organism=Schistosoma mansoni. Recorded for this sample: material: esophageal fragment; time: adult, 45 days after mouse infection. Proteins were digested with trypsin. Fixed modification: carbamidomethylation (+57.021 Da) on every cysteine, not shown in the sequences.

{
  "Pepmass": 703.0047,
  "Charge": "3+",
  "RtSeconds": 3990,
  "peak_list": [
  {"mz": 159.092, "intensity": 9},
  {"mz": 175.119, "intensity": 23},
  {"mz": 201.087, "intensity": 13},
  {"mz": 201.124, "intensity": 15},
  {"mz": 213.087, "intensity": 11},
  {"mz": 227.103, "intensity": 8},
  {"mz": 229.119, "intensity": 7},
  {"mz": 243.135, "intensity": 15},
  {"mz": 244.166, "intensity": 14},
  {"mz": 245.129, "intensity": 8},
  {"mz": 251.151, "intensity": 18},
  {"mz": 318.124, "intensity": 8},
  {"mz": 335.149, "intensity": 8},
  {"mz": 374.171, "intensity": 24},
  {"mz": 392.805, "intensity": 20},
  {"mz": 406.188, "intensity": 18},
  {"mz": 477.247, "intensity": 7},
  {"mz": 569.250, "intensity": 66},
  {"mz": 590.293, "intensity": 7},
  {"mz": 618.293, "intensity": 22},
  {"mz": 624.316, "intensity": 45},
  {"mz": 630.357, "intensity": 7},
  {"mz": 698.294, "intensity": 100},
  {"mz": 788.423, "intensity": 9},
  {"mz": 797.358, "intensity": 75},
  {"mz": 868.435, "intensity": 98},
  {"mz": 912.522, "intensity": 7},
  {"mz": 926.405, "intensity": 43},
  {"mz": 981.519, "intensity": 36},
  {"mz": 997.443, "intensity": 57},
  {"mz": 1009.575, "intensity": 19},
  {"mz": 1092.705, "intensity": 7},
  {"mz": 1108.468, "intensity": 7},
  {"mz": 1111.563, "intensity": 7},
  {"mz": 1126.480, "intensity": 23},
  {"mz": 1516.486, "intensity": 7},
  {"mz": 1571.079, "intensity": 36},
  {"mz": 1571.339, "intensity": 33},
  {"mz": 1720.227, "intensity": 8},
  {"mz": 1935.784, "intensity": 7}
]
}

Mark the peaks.
y1 +R	175.12
y2 +C	335.15
y3 +A	406.19
y4 +Y	569.25
y5 +E	698.29
y6 +V	797.36
y7 +E	926.41
y8 +A	997.44
y9 +E	1126.48
b2 +LH	251.15
b4 +PE	477.25
b5 +F	624.32
b7 +PF	868.44
b8 +I	981.52
y2-NH3	318.12
y9-H2O	1108.47
int EA	201.09
int EV-CO	201.12
int PE	227.10
int EV	229.12
int IE	243.14
int FP	245.13
int PEF	374.17
int PEFPF	618.29

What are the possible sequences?
LHPEFPFIEAEVEYACR
Confidence: confident
Could also be: nothing close

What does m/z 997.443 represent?
At m/z 997.443 the ion is y8, which denotes the last 8 residues (AEVEYACR), charge 1+.

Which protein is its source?
Glycerol-3-phosphate dehydrogenase (A0A3Q0KKE9), residues 545 to 561 (shared; other genes: 1).

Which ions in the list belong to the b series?
b2, b4, b5, b7 and b8.

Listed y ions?
y1, y2, y3, y4, y5, y6, y7, y8 and y9.